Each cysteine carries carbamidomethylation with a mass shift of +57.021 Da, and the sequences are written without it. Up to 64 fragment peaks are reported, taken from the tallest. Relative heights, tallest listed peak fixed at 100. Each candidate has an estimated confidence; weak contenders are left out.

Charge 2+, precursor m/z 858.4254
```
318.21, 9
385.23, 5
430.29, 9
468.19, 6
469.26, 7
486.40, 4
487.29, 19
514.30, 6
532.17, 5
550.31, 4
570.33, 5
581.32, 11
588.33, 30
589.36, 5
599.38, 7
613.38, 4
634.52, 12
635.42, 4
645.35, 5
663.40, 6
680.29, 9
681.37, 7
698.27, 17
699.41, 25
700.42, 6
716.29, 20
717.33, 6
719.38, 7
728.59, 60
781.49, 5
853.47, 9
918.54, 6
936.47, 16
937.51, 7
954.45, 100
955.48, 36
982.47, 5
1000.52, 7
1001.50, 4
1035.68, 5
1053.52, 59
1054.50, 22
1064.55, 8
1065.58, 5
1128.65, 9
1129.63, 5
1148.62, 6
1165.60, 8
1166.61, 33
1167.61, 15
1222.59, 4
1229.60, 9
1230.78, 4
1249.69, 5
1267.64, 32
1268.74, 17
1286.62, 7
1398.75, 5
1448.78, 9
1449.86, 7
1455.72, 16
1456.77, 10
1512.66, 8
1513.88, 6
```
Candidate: M[Oxidation]IGMTLVTHQTGPEGK
Est. probability: 99%
Alternatives: -
Formula: C72H122N20O24S2
Calculated mass: 1714.8382 Da
Precursor mass error: -1.2 ppm
Share of listed intensity explained: 84%
Backbone bonds with an ion: 12 of 15
Order not shown by the fragments: M1-I2, P13-E14, G15-K16
Fragment assignments: 318.21 is b3 | 430.29 is y4 | 469.26 is y5-H2O | 487.29 is y5 | 532.17 is b5-H2O | 550.31 is b5 | 570.33 is y6-H2O | 588.33 is y6 | 589.36 is y6 13C | 634.52 is y12²⁺ | 645.35 is b6-H2O | 663.40 is b6 | 698.27 is y7-H2O | 699.41 is y7-NH3 | 700.42 is y7-NH3 13C | 716.29 is y7 | 717.33 is y7 13C | 719.38 is y14-H2O²⁺ | 728.59 is y14²⁺ | 853.47 is y8 | 936.47 is y9-H2O | 954.45 is y9 | 955.48 is y9 13C | 982.47 is b9-H2O | 1000.52 is b9 | 1001.50 is b9 13C | 1053.52 is y10 | 1054.50 is y10 13C | 1128.65 is b10 | 1129.63 is b10 13C | 1148.62 is y11-H2O | 1166.61 is y11 | 1167.61 is y11 13C | 1229.60 is b11 | 1230.78 is b11 13C | 1249.69 is y12-H2O | 1267.64 is y12 | 1268.74 is y12 13C | 1286.62 is b12 | 1398.75 is y13 | 1455.72 is y14 | 1456.77 is y14 13C | 1512.66 is b14

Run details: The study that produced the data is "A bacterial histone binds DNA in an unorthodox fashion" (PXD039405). The sample: organism: Bdellovibrio bacteriovorus; material: cells; extract: sucrose gradient top fraction (soluble cytosolic proteins); method: LTQ Orbitrap Velos, CID, 120 min stepped gradient. The digesting enzyme was trypsin. Which fragmentation method? CID. Fragment masses are of low resolution, good to about 0.5 m/z.